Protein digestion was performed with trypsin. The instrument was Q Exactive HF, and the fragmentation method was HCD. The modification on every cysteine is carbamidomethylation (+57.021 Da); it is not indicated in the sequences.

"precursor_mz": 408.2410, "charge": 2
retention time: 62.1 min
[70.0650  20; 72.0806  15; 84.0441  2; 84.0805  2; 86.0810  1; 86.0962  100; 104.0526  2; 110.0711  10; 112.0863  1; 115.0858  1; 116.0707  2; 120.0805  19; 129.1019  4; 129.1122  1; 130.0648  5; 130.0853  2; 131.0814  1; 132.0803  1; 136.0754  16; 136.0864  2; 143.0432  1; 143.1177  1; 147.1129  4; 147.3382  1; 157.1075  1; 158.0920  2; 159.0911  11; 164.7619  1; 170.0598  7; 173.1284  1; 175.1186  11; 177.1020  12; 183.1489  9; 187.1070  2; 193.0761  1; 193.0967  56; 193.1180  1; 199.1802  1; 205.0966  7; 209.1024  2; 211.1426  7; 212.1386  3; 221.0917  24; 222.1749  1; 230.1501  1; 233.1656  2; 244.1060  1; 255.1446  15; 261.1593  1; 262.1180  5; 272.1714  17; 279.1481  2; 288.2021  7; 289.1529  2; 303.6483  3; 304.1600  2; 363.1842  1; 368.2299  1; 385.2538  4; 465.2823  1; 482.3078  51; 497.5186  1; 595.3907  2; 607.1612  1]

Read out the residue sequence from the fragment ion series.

With m/z 408.2410 and charge 2+, the precursor has a neutral mass of 814.467 Da.

The y series is read from the C-terminus and starts from water plus a proton (19.018):
y1 175.1186: +156.1008 = R
y2 272.1714: +97.0528 = P
y3 385.2538: +113.0824 = L/I
y4 482.3078: +97.0540 = P
y5 595.3907: +113.0829 = L/I
Remaining mass between the last y ion and MH+: 220.08 = perhaps G + Y (order unknown)

So far the sequence reads (220.08 Da)LPLPR, with masses in place of the unread parts. Mass does not tell L from I, so L stands for either.

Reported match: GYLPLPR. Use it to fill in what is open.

GY weighs 220.085, for the gap of 220.08.
The peptide's calculated mass is 814.470 Da.

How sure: confident
Ion assignments: [(70.07, "Imm-P"), (86.10, "Imm-L/I"), (112.09, "Imm-R-NH3"), (129.11, "Imm-R"), (136.08, "Imm-Y"), (157.11, "y1-H2O"), (158.09, "y1-NH3"), (175.12, "y1"), (183.15, "int(LP-CO)"), (193.10, "a2"), (211.14, "int(LP)"), (221.09, "b2"), (255.14, "y2-NH3"), (272.17, "y2"), (368.23, "y3-NH3"), (385.25, "y3"), (465.28, "y4-NH3"), (482.31, "y4"), (595.39, "y5")]